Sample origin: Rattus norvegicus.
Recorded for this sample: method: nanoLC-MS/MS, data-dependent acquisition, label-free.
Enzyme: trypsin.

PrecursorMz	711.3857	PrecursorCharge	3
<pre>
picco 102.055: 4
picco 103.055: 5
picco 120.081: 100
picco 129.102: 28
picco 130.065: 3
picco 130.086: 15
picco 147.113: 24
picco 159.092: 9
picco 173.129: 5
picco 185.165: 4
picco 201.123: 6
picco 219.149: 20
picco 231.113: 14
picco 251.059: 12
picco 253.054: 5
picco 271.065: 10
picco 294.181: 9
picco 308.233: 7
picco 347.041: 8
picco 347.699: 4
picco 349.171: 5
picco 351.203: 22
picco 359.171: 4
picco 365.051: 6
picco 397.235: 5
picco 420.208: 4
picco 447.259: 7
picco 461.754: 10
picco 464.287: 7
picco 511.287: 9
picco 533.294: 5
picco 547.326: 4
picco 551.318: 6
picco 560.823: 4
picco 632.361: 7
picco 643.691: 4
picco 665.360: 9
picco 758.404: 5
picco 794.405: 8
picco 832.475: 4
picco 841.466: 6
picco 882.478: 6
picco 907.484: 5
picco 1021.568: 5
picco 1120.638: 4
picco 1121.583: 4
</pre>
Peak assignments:
- 102.055: E immonium
- 120.081: F immonium
- 129.102: y1-H2O+
- 130.086: y1-NH3+
- 147.113: y1+
- 173.129: internal SL-CO
- 201.123: internal SL
- 294.181: y2+
- 351.203: y3+
- 447.259: y4-NH3+
- 464.287: y4+
- 551.318: y5+
- 665.360: y6+
- 794.405: y7+
- 907.484: y8+
- 1121.583: y10+
Interpretation: MRVFVQHIDVLENSLGFK
Confidence: very high
Theoretical neutral mass: 2131.1248 Da | Matched intensity: 57% | Bond coverage: 9 of 17 | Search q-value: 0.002 | Cleavage: one end was not made by the enzyme | Residues the ladder does not order: M1-I8, D9-V10